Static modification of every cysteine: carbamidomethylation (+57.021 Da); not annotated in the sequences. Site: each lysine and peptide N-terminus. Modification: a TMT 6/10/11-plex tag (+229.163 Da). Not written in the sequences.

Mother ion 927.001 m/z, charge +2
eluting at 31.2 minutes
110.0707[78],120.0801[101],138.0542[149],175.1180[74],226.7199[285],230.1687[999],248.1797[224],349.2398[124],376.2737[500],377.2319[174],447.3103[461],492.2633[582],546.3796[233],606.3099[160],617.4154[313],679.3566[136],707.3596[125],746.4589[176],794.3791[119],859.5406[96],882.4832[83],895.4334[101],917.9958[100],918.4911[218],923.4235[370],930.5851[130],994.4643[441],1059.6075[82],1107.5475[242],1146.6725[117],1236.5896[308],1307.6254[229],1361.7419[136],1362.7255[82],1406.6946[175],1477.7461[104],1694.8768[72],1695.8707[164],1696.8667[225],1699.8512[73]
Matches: {"FDNTSEALEAVAK": "99%"}
Mods: only the fixed ones | Formula: C76[13C]8H135N17[15N]2O27 | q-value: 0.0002 | Protein: Probable nucleolar protein 5-2 (NOP5-2, Q9MAB3) | Residues: 51-63 | Organism: Arabidopsis thaliana
Peak annotations: {"immonium F": 120.08, "whole tag": 230.17, "a1": 349.24, "y1": 376.27, "y2": 447.31, "b2": 492.26, "y3": 546.38, "b3": 606.31, "y4": 617.42, "a4": 679.36, "b4": 707.36, "y5": 746.46, "b5": 794.38, "y6": 859.54, "a6": 895.43, "precursor-H2O 2+": 918.00, "precursor-NH3 2+": 918.49, "b6": 923.42, "y7": 930.59, "b7": 994.46, "b8": 1107.55, "b9": 1236.59, "b10": 1307.63, "y11": 1361.74, "y11 isotope": 1362.73, "b11": 1406.69}

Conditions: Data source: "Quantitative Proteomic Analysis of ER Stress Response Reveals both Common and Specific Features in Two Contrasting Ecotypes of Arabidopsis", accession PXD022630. Taxonomy: Arabidopsis thaliana. The study compares the proteome response to endoplasmic reticulum stress, induced by tunicamycin, in seedlings of two Arabidopsis ecotypes (Col and Ler) differing in stress sensitivity, with a bzip28 bzip60 double mutant in the Col background as a further control. Untreated and treated seedlings were analysed in three biological replicates using TMT isobaric labelling, so each run holds a mix of conditions. The sample: material: whole seedlings. The proteins had been digested by trypsin. Acquisition details: instrument Q Exactive, fragmentation HCD.